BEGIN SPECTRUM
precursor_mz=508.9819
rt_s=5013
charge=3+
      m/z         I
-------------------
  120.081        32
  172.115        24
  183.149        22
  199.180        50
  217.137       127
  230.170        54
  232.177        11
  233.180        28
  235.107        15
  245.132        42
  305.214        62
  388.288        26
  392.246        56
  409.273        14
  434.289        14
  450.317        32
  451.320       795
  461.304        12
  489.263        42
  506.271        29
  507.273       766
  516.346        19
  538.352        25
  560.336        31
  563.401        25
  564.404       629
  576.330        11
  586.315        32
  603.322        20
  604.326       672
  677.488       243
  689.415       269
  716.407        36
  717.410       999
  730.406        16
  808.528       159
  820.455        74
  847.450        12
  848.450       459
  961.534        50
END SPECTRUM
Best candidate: [+304.2071]-SDPIMLLK[+304.2071]
Assignment confidence: confident, 99%
Other possibilities: none found
Modifications: a TMTpro tag on the N-terminus and a TMTpro tag on K8
Calculated monoisotopic mass: 1523.9242 Da
Matched intensity: 91%
Bonds covered: 7 of 7
Fragment annotation: 217.137 -> internal IM-CO, 245.132 -> internal IM, 305.214 -> tag ion, 392.246 -> b1, 434.289 -> y1-NH3, 451.320 -> y1, 489.263 -> b2-H2O, 507.273 -> b2, 564.404 -> y2, 576.330 -> a3, 586.315 -> b3-H2O, 604.326 -> b3, 677.488 -> y3, 689.415 -> a4, 717.410 -> b4, 808.528 -> y4, 820.455 -> a5, 848.450 -> b5, 961.534 -> b6

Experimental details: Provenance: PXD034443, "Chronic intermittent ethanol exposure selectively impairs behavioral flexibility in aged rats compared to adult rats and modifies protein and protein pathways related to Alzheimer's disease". organism=Rattus norvegicus. Digestion of the proteins employed trypsin. Instrument: Q Exactive HF.